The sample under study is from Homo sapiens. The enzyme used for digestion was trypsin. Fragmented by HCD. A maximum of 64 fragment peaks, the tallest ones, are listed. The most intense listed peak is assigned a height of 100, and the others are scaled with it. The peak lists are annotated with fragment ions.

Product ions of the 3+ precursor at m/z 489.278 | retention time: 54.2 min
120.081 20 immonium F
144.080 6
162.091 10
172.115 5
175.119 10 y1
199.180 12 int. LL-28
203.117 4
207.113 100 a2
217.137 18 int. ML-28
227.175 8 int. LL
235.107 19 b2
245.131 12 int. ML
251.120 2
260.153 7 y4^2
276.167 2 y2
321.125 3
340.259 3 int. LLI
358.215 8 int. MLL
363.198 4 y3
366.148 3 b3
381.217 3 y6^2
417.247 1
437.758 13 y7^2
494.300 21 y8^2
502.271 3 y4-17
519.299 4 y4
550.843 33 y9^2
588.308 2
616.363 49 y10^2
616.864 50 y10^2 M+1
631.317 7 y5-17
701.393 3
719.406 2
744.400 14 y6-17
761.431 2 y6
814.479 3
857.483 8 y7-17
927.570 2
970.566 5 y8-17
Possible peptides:
1. SFMLLILERSTR: 99%
Modified residues: none
Intensity explained: 92%
Measured neutral mass: 1464.812 Da
Residues whose order the peaks leave open: S1-F2, L7-E8